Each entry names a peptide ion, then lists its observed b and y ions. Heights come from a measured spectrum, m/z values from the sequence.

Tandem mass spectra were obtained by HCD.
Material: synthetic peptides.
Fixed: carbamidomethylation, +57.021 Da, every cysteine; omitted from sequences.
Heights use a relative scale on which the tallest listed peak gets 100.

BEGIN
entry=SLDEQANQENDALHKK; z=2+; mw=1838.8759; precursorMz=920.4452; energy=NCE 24
# mass/charge  RA  annotation
147.113  5  y1
201.123  5  b2
275.208  44  y2
316.150  17  b3
412.267  56  y3
445.193  18  b4
525.351  15  y4
573.251  27  b5
596.388  44  y5
644.289  24  b6
698.352  55  y12^2
711.415  8  y6
758.332  14  b7
762.874  95  y13^2
820.387  100  y14^2
825.458  35  y7
847.392  32  b15^2
886.390  20  b8
954.500  36  y8
1015.433  8  b9
1082.559  24  y9
1196.602  62  y10
1244.503  21  b11
1267.639  65  y11
1395.698  14  y12
1428.624  14  b13
1565.683  24  b14
END

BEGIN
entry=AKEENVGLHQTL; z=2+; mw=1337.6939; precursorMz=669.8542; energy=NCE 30
# mass/charge  RA  annotation
132.102  37  y1
200.139  88  b2
233.150  31  y2
329.182  28  b3
361.208  22  y3
458.225  26  b4
489.754  27  b9^2
498.267  100  y4
553.783  75  b10^2
572.267  10  b5
604.307  57  b11^2
611.351  11  y5
634.336  28  y11^2
668.373  71  y6
671.336  29  b6
728.357  9  b7
767.441  25  y7
841.441  34  b8
881.484  34  y8
978.500  55  b9
1010.527  29  y9
1106.559  15  b10
1139.569  82  y10
END

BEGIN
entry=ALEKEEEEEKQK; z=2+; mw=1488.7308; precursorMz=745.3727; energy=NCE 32
# mass/charge  RA  annotation
147.113  23  y1
185.128  77  b2
275.171  46  y2
314.171  15  b3
403.266  38  y3
442.266  8  b4
532.309  23  y4
571.309  23  b5
588.791  77  y9^2
653.312  92  y10^2
661.352  23  y5
672.320  31  b11^2
700.351  15  b6
709.854  38  y11^2
790.394  23  y6
829.394  23  b7
919.437  54  y7
958.436  15  b8
1048.479  100  y8
1087.479  31  b9
1176.574  54  y9
1215.574  38  b10
1305.617  31  y10
1343.633  8  b11
END

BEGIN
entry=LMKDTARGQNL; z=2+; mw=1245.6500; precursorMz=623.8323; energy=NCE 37
# mass/charge  RA  annotation
245.132  7  b2
246.145  3  y2
488.254  5  b4
501.263  3  b9^2
501.770  19  y9^2
558.285  3  b10^2
567.290  9  y10^2
587.326  5  y5
658.363  14  y6
759.411  49  y7
874.438  100  y8
1002.533  73  y9
1133.573  14  y10
END

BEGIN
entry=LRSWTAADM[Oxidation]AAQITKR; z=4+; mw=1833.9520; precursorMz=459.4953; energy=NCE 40
# mass/charge  RA  annotation
175.119  100  y1
270.192  19  b2
303.214  15  y2
323.206  4  y5^2
357.224  13  b3
358.724  20  y6^2
394.243  13  y7^2
404.262  52  y3
467.761  11  y8^2
517.346  51  y4
525.274  11  y9^2
543.304  28  b4
560.793  4  y10^2
644.352  39  b5
645.404  65  y5
715.389  30  b6
716.441  82  y6
786.426  4  b7
787.478  65  y7
901.453  8  b8
END

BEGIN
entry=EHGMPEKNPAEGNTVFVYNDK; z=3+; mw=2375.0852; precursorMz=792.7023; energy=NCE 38
# mass/charge  RA  annotation
147.113  20  y1
262.140  40  y2
267.109  97  b2
324.130  100  b3
376.183  52  y3
455.171  31  b4
539.246  83  y4
638.314  35  y5
681.266  9  b6
727.352  2  y13^2
785.383  54  y6
809.361  5  b7
884.451  17  y7
923.404  5  b8
985.499  7  y8
1020.457  2  b9
1091.494  2  b10
1099.542  3  y9
1156.563  12  y10
1285.606  8  y11
1356.643  2  y12
1453.696  9  y13
END

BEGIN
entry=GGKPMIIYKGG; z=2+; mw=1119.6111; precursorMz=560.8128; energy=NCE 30
# mass/charge  RA  annotation
115.050  1  b2
133.061  6  y2
243.145  26  b3
261.156  38  y3
340.198  6  b4
424.219  31  y4
439.744  26  y8^2
471.238  7  b5
494.786  2  b9^2
503.791  13  y9^2
523.297  6  b10^2
532.302  2  y10^2
537.303  22  y5
584.323  26  b6
650.387  13  y6
697.407  34  b7
781.428  8  y7
860.470  31  b8
878.480  100  y8
END